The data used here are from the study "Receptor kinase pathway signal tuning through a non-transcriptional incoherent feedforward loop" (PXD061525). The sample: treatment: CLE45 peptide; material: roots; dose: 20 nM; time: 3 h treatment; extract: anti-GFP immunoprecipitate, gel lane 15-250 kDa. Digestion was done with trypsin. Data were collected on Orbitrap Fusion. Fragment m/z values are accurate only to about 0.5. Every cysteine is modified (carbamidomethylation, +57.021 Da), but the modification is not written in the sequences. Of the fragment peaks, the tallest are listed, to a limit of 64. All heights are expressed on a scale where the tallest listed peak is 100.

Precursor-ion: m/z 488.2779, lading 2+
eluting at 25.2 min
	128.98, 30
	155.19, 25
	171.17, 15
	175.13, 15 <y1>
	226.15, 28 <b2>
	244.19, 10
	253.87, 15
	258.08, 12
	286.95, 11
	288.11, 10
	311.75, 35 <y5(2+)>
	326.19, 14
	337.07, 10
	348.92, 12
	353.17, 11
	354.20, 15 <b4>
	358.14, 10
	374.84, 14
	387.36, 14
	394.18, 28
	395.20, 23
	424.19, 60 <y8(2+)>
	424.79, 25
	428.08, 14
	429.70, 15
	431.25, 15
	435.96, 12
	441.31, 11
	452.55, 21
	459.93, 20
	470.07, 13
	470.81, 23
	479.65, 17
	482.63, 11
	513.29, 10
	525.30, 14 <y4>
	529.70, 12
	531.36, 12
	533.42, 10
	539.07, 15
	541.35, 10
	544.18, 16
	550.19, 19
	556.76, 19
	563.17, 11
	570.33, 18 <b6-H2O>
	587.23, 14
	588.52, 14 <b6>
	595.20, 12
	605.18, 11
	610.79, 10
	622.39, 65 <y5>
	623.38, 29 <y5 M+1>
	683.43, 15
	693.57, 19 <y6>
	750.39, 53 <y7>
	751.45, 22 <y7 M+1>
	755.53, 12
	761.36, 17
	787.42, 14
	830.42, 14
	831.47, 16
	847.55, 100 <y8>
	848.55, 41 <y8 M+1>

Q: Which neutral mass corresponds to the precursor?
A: First m/z − 1.00728, then × 2: 974.541 Da.

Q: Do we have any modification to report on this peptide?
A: No modification to report.

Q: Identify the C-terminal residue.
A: Arginine (R).

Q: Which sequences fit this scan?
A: KPGAPHNVR 99%